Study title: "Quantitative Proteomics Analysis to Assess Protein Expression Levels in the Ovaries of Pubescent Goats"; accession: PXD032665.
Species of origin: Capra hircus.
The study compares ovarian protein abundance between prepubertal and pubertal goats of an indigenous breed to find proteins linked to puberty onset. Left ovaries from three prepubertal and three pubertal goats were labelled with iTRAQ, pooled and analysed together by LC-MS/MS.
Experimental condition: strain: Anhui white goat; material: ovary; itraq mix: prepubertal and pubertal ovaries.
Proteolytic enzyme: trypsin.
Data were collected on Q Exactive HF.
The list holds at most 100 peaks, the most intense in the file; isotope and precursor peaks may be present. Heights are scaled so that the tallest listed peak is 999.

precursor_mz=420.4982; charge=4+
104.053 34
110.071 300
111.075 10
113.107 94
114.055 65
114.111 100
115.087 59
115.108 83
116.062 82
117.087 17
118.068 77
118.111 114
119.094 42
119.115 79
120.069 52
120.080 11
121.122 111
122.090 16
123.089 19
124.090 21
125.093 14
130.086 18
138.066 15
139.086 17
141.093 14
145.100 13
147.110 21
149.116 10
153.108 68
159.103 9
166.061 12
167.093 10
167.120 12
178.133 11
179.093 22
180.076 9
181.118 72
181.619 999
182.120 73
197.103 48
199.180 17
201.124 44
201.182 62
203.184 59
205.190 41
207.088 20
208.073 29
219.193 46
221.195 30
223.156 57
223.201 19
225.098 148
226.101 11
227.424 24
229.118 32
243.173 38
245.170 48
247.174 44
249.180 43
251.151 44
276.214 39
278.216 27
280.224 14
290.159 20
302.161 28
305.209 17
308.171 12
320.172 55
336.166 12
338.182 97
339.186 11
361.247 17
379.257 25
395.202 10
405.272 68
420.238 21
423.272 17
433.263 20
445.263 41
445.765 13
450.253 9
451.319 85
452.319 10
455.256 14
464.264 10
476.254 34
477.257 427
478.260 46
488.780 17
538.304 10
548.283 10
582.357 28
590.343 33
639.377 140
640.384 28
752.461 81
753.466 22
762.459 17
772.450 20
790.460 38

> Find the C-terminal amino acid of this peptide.
Lysine, symbol K.

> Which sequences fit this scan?
[iTRAQ8plex]-D[Carbamidomethyl]ILSHLGMK[iTRAQ8plex] [0.90]

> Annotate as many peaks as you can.
451.319,y1
582.357,y2
639.377,y3
752.461,y4
445.263,y5^2
488.780,y6^2
477.257,b1
590.343,b2
790.460,b4
464.264,b5^2
772.450,b4-H2O
455.256,b5-H2O^2
762.459,a4
308.171,internal HLG
320.172,internal LSH-H2O
338.182,internal LSH
395.202,internal SHLG
104.053,M immonium
110.071,H immonium
305.209,tag ion
113.107,reporter
114.111,reporter
115.108,reporter
118.111,reporter
119.115,reporter
121.122,reporter
111.075,H immonium isotope
339.186,internal LSH isotope
445.765,y5^2 isotope
452.319,y1 isotope
478.260,b1 isotope
640.384,y3 isotope
753.466,y4 isotope

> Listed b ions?
b1, b2, b4 and b5.

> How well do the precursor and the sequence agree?
The calculated m/z equals 420.4997; accordingly, the error equals -3.6 ppm.